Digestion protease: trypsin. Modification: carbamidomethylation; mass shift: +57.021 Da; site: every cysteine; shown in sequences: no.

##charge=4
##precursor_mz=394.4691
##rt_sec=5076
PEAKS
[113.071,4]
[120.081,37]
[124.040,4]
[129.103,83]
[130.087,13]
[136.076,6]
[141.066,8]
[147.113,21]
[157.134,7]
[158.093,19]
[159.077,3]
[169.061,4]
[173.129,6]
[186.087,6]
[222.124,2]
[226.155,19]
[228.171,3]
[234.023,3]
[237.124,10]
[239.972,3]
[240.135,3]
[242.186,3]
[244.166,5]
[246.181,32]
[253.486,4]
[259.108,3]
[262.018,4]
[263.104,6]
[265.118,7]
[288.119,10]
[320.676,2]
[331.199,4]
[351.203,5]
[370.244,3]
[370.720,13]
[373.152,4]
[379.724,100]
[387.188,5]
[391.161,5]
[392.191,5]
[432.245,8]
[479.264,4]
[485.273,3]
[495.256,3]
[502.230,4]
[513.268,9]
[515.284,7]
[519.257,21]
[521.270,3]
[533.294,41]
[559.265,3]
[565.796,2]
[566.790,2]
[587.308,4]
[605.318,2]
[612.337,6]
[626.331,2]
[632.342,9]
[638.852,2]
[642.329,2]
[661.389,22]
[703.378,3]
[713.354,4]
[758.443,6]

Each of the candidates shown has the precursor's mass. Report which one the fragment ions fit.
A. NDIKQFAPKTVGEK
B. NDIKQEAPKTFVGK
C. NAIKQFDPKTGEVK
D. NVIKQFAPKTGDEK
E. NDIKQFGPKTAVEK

C; NAIKQFDPKTGEVK. Matches among the b and y ions: 8 for A, 1 for B, 11 for C, 1 for D and 1 for E.

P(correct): 0.99
Fragment annotation:
  120.08 imm. F
  129.10 y(1)-H2O
  130.09 y(1)-NH3
  141.07 internal-TG-H2O
  147.11 y(1)
  158.09 a(2)
  159.08 internal-TG
  169.06 b(2)-NH3
  186.09 b(2)
  226.16 internal-PK
  228.17 y(2)-H2O
  242.19 internal-IK
  246.18 y(2)
  253.49 y(7)+++
  263.10 internal-FD
  288.12 internal-TGE
  331.20 y(6)++
  370.24 internal-IKQ
  370.72 y(7)-H2O++
  379.72 y(7)++
  387.19 internal-TGEV
  391.16 internal-QFD
  432.25 y(4)
  513.27 internal-PKTGE
  515.28 y(5)-H2O
  519.26 internal-KQFD
  533.29 y(5)
  565.80 y(10)-H2O++
  612.34 internal-PKTGEV
  638.85 y(11)++
  661.39 y(6)
  758.44 y(7)